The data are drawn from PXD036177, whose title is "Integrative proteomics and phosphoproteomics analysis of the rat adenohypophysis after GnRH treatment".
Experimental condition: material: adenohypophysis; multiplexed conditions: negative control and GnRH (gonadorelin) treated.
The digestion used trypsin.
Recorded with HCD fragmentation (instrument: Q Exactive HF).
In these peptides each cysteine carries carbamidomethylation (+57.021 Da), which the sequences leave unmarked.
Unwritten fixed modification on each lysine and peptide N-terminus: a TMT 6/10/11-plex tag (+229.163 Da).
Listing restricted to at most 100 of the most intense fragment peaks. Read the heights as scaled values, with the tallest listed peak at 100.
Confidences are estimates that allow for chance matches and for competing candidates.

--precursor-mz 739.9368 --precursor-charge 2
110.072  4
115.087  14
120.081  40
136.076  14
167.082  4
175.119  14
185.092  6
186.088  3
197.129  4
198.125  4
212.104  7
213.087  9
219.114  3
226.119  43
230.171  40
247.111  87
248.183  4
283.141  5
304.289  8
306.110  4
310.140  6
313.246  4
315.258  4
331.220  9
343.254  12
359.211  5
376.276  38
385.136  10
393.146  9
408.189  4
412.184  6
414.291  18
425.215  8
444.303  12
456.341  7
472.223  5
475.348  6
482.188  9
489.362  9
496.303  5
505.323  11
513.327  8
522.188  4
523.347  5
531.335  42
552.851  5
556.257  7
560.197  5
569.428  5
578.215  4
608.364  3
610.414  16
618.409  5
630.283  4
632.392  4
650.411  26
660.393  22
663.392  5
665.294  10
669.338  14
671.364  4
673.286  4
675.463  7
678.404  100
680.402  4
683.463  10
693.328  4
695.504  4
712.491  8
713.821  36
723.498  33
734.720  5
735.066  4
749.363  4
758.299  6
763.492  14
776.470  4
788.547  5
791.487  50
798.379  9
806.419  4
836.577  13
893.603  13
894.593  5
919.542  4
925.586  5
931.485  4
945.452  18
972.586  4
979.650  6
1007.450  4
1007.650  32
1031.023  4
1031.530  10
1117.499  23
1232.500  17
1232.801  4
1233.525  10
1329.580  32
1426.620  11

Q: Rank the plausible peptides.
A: LAPVLLGNPQPM
Confidence: 99%
Not ruled out: none

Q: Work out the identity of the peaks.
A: 230.17 -> cleaved tag; 247.11 -> y_2; 315.26 -> a_1; 343.25 -> b_1; 414.29 -> b_2; 472.22 -> y_4; 610.41 -> b_4; 695.50 -> a_5; 723.50 -> b_5; 836.58 -> b_6; 893.60 -> b_7; 979.65 -> a_8; 1007.65 -> b_8

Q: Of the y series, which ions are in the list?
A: y2 and y4.

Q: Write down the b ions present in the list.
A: b1, b2, b4, b5, b6, b7 and b8.